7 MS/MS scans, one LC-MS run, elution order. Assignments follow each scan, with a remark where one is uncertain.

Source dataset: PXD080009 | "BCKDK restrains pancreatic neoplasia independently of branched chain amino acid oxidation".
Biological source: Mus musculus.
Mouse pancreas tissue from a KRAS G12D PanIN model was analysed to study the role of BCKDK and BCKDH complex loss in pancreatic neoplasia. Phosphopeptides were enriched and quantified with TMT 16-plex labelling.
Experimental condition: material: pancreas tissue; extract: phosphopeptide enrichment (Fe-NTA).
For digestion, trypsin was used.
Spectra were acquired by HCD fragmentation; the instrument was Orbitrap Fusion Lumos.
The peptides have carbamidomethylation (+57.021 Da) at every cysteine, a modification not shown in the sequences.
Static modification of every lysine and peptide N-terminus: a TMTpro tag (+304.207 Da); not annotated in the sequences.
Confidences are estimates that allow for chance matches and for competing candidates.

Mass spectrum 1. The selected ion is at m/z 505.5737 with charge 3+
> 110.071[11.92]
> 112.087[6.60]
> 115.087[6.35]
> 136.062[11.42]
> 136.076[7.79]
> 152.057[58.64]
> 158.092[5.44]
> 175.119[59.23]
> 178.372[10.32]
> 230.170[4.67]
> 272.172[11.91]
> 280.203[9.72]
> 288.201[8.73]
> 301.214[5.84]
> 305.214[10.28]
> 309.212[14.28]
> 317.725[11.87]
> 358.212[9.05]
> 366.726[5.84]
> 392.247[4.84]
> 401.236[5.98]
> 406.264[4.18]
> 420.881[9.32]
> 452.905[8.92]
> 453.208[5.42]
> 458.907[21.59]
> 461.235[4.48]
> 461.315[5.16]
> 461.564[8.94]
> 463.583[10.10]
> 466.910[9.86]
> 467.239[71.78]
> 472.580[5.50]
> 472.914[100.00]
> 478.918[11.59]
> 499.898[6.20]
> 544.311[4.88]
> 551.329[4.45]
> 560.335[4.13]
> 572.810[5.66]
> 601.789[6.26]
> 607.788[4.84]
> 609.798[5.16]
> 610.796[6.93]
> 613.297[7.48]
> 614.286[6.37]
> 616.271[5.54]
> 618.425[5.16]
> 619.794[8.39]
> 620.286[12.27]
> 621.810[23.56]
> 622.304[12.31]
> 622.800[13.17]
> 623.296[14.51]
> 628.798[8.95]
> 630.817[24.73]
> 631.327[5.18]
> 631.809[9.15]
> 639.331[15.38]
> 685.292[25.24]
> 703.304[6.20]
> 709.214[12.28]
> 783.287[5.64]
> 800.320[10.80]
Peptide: RRDS(ph)YYDR, 99%
Mass error: -0.4 ppm | Explained intensity: 37%
Peak identities: 112.087 -> imm(R-NH3), 136.076 -> imm(Y), 158.092 -> y1-NH3, 175.119 -> y1, 305.214 -> whole tag, 309.212 -> b2++, 358.212 -> b3-NH3++, 366.726 -> b3++, 401.236 -> b4-H3PO4++, 453.208 -> y3, 461.315 -> b1, 472.914 -> prec-H3PO4+++, 499.898 -> prec-NH3+++, 616.271 -> y4, 621.810 -> b7-H3PO4++, 685.292 -> y5-H3PO4, 800.320 -> y6-H3PO4

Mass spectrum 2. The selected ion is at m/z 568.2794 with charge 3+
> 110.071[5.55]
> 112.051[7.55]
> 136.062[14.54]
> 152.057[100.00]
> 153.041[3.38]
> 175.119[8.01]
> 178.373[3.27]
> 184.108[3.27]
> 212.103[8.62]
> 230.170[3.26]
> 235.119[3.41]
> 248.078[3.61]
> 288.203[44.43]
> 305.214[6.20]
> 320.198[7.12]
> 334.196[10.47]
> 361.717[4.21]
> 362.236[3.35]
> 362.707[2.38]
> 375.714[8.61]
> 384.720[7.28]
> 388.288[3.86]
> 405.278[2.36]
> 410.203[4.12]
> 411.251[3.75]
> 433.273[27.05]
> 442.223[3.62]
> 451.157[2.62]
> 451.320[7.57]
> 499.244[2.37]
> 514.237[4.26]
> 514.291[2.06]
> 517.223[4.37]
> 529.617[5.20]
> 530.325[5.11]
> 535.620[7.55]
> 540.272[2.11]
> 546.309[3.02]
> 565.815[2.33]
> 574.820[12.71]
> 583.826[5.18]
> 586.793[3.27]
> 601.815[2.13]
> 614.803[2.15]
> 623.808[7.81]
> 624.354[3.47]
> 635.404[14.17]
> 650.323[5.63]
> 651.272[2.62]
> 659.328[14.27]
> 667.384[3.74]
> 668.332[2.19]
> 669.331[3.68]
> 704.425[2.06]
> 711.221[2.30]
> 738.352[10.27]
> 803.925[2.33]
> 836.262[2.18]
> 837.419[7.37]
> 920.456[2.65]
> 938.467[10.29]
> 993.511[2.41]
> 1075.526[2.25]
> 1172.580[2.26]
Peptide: GAPHTVS(ph)HEDIR, 98%
Mass error: +0.2 ppm | Explained intensity: 41%
Peak identities: 110.071 -> imm(H), 175.119 -> y1, 288.203 -> y2, 305.214 -> whole tag, 334.196 -> b4++, 362.236 -> b1, 375.714 -> b5-H2O++, 384.720 -> b5++, 405.278 -> a2, 433.273 -> b2, 530.325 -> b3, 535.620 -> prec-H3PO4+++, 586.793 -> y10-H3PO4++, 601.815 -> b9-H3PO4++, 659.328 -> b10-H3PO4++, 667.384 -> b4, 669.331 -> y5, 738.352 -> y6-H3PO4, 837.419 -> y7-H3PO4, 938.467 -> y8-H3PO4, 1075.526 -> y9-H3PO4, 1172.580 -> y10-H3PO4

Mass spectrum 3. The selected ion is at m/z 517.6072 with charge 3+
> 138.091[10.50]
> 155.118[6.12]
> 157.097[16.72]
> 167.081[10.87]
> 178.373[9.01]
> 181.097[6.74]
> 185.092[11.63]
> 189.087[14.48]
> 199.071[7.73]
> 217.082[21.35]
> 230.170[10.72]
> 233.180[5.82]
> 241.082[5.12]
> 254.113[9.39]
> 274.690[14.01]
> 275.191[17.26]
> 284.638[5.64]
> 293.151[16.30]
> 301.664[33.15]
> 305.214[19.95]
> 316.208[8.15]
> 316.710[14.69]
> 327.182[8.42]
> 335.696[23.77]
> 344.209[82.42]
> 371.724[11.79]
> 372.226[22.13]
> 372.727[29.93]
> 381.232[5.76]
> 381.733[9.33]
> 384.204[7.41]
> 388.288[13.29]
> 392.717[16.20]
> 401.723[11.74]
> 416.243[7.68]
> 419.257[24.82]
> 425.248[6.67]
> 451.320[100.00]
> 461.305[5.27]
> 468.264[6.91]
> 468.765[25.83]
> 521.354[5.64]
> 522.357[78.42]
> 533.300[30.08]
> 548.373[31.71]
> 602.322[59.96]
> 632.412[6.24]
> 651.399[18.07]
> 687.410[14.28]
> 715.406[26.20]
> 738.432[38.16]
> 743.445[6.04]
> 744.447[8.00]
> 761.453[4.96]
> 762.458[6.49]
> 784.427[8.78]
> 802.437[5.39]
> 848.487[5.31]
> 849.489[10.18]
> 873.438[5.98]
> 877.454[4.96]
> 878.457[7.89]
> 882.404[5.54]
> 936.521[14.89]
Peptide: NNS(ph)ISEAK, 99%
Mass error: -0.0 ppm | Explained intensity: 37%
Peak identities: 305.214 -> whole tag, 419.257 -> b1, 451.320 -> y1, 522.357 -> y2, 533.300 -> b2, 602.322 -> b3-H3PO4, 651.399 -> y3, 715.406 -> b4-H3PO4, 738.432 -> y4, 802.437 -> b5-H3PO4, 882.404 -> b5-H2O

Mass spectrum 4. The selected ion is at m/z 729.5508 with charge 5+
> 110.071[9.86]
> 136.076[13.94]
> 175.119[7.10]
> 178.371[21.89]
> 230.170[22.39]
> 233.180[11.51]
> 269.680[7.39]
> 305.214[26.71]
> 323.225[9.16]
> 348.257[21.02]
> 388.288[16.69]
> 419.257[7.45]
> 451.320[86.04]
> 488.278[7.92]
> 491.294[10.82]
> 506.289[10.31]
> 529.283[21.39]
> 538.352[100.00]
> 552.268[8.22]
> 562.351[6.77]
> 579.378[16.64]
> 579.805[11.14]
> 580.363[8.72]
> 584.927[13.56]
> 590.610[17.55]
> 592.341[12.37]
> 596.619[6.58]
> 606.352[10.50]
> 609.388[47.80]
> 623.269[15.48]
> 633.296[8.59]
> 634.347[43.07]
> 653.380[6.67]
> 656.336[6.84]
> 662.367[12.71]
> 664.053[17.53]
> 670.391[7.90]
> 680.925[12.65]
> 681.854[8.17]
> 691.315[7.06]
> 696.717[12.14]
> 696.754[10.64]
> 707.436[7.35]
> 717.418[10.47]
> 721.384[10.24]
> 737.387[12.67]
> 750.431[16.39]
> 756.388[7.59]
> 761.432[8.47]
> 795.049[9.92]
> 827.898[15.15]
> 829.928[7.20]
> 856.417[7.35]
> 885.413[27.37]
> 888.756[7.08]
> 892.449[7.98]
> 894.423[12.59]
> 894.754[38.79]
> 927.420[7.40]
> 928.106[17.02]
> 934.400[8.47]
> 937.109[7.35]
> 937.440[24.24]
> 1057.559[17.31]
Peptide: WTEGGGHS(ph)REGVDDQESLRPSNQQASK, 90%
Mass error: -3.6 ppm | Explained intensity: 40%
Peak identities: 110.071 -> imm(H), 269.680 -> y2++, 305.214 -> whole tag, 451.320 -> y1, 491.294 -> b1, 538.352 -> y2, 584.927 -> b13+++, 592.341 -> b2, 609.388 -> y3, 623.269 -> b14+++, 721.384 -> b3, 827.898 -> b13-H3PO4++, 885.413 -> b14-H3PO4++, 892.449 -> b6, 934.400 -> b14++, 937.109 -> y22+++

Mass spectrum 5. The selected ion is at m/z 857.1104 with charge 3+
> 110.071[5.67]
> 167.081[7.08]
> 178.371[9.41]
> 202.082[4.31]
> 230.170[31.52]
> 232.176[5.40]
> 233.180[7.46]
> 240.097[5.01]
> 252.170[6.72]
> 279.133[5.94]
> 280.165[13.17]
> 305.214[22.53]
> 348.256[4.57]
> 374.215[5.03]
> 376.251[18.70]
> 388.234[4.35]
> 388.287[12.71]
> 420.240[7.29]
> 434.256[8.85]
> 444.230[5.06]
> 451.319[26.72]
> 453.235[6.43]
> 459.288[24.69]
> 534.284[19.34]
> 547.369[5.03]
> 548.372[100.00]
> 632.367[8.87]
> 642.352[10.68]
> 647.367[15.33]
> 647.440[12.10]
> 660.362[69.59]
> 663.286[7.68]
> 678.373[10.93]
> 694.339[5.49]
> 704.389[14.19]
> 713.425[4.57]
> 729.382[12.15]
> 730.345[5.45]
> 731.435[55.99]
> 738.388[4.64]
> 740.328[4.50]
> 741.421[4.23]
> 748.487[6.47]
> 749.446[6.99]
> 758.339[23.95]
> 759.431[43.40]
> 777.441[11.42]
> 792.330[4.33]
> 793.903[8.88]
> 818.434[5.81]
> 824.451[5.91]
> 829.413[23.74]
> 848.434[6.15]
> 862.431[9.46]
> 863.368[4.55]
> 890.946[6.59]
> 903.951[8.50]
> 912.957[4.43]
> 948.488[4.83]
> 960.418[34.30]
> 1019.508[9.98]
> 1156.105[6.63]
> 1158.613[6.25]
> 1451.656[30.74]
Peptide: EMEKS(ph)FDEHTVPK, 99%
Mass error: -0.9 ppm | Explained intensity: 26%
Peak identities: 110.071 -> imm(H), 305.214 -> whole tag, 434.256 -> b1, 451.319 -> y1, 548.372 -> y2, 647.440 -> y3, 694.339 -> b3, 729.382 -> b7-H3PO4++, 748.487 -> y4, 793.903 -> b8-H3PO4++, 824.451 -> prec-H3PO4+++, 862.431 -> b9-H3PO4++, 912.957 -> b10-H3PO4++

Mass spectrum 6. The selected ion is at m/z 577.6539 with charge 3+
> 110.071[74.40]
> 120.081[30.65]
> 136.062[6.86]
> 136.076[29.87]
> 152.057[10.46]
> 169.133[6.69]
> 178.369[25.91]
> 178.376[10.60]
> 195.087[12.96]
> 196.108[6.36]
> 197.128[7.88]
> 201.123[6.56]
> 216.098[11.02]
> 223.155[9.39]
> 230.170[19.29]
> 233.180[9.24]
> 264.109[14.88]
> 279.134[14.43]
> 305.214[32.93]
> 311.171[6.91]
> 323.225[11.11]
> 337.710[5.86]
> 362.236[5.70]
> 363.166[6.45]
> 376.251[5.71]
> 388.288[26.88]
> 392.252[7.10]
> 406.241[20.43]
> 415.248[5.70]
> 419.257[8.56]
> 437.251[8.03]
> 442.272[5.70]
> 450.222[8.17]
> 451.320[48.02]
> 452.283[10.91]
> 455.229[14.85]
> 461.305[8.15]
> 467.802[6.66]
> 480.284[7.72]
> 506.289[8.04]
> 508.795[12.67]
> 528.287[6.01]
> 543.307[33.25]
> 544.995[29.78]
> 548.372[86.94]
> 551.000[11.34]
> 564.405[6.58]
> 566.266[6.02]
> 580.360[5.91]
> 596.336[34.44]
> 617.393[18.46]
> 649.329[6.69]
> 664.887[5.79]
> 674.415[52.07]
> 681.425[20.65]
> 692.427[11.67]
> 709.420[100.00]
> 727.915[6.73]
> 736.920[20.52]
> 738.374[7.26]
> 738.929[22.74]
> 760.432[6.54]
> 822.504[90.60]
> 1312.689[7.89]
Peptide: FSGLLHGS(ph)PK, 99%
Mass error: -0.9 ppm | Explained intensity: 62%
Peak identities: 110.071 -> imm(H), 120.081 -> imm(F), 195.087 -> internal HG, 305.214 -> whole tag, 337.710 -> y4-H3PO4++, 406.241 -> y5-H3PO4++, 451.320 -> y1, 452.283 -> b1, 455.229 -> y5++, 480.284 -> b6++, 508.795 -> b7++, 543.307 -> b8-H3PO4++, 544.995 -> prec-H3PO4+++, 548.372 -> y2, 596.336 -> b3, 617.393 -> y3-H3PO4, 674.415 -> y4-H3PO4, 681.425 -> a4, 709.420 -> b4, 822.504 -> b5

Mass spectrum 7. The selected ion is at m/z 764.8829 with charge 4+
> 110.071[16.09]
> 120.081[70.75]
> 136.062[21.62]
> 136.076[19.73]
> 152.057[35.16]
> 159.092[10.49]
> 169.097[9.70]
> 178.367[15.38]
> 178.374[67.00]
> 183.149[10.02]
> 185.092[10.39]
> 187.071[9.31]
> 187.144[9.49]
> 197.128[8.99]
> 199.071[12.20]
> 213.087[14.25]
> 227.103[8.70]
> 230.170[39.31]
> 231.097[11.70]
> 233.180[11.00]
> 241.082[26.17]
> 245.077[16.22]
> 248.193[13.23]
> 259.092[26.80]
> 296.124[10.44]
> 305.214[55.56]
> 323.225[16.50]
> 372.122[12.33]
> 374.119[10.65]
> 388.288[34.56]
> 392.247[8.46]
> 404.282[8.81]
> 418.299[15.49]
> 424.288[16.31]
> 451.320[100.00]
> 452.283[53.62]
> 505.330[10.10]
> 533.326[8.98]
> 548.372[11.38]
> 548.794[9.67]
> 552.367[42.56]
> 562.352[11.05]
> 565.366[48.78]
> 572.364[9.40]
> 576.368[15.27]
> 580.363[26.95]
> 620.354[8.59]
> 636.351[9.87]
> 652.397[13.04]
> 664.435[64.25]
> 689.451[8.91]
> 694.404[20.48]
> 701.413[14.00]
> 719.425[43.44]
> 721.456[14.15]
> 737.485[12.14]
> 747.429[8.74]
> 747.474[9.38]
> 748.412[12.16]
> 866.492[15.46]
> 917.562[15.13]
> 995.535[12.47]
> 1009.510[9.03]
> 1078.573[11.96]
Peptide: VESVFETLVEDS(ph)PEEESTLTK, 55%; alternatively VESVFETLVEDSPEEES(ph)TLTK, 20%; alternatively VESVFETLVEDSPEEEST(ph)LTK, 5%; alternatively other, 20%
Peak identities (best match): 120.081 -> imm(F), 305.214 -> whole tag, 404.282 -> b1, 451.320 -> y1, 505.330 -> a2, 533.326 -> b2, 552.367 -> y2, 620.354 -> b3, 701.413 -> b4-H2O, 719.425 -> b4, 866.492 -> b5, 995.535 -> b6, 1078.573 -> b7-H2O